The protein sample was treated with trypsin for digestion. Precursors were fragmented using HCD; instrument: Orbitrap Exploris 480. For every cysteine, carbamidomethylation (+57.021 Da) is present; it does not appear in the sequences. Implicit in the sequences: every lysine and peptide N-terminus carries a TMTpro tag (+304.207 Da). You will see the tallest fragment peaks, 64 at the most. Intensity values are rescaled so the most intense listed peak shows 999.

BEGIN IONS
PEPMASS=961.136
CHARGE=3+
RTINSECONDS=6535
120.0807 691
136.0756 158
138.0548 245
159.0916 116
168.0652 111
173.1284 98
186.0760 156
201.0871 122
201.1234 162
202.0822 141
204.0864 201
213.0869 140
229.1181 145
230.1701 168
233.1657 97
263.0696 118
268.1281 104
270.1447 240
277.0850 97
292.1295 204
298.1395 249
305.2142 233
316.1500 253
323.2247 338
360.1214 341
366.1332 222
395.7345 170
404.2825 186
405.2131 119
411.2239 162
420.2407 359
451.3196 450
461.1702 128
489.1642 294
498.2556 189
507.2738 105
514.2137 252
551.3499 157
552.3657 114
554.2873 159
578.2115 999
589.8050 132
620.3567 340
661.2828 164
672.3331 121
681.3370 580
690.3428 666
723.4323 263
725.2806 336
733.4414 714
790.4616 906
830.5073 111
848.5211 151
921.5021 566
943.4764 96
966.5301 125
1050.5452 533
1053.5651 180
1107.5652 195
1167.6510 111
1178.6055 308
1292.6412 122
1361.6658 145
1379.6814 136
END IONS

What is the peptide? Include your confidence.
1. N(+0.98)SLLGMEGANSIFSGFLLFPDM(+15.99)EA [95%]
2. N(+0.98)SLLGMEGANSIFSGFLLFP(+15.99)DMEA [5%]
The doubt is over which residue is modified.

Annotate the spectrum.
366.13 = y3, 578.21 = y5, 725.28 = y6, 420.24 = b1, 507.27 = b2, 620.36 = b3, 733.44 = b4, 790.46 = b5, 921.50 = b6, 1050.55 = b7, 1107.57 = b8, 1178.61 = b9, 1292.64 = b10, 1379.68 = b11, 201.09 = y2-18, 514.21 = y5-64, 661.28 = y6-64, 1361.67 = b11-18, 173.13 = internal-SL-28, 201.12 = internal-SL, 202.08 = internal-NS, 213.09 = internal-PD, 263.07 = internal-DM(+15.99), 277.09 = internal-M(+15.99)E, 292.13 = internal-FSG, 360.12 = internal-PDM(+15.99), 405.21 = internal-IFSG, 489.16 = internal-PDM(+15.99)E, 120.08 = F immonium, 305.21 = cleaved tag

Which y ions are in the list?
y3, y5 and y6.

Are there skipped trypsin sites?
Count: 0.

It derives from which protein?
Complement C1q subcomponent subunit B (C1QB, P02746), residues 230 to 253.

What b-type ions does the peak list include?
b1, b2, b3, b4, b5, b6, b7, b8, b9, b10 and b11.